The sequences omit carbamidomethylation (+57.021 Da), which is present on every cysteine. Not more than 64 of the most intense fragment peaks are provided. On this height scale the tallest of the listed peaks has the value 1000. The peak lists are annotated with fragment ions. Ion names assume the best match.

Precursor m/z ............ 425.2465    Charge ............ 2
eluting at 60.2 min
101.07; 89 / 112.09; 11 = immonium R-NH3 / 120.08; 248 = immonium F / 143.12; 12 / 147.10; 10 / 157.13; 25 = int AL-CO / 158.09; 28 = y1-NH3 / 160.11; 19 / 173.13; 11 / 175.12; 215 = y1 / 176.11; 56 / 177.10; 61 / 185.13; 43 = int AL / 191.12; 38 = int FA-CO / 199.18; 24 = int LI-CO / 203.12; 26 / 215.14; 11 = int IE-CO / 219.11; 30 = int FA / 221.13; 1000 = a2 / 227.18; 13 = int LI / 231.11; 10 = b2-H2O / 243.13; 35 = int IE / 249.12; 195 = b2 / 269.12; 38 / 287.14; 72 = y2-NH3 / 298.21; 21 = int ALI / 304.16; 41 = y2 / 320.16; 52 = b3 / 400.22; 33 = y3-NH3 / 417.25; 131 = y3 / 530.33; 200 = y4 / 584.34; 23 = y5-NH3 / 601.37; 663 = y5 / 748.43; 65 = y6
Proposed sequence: TFALIER
Assignment confidence: near certain
Mods: none; Elemental formula: C39H64N10O11; Theoretical neutral mass: 848.4756 Da; Error: +3.3 ppm; Bond coverage: 6 of 6; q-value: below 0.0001; Organism: Chlamydomonas reinhardtii; Precursor neutral mass: 848.478 Da; Order not fixed by the main ion series: none

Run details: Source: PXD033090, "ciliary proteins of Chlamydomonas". Organism of origin: Chlamydomonas reinhardtii. The study asks how different transition zone proteins control the protein composition of cilia in Chlamydomonas reinhardtii. Cilia were isolated from wild type and three transition zone mutants (tctn1, cep290, nphp4) and profiled by label-free proteomics. Peptides were generated by digestion with trypsin. MS/MS on Q Exactive HF, fragmentation by HCD.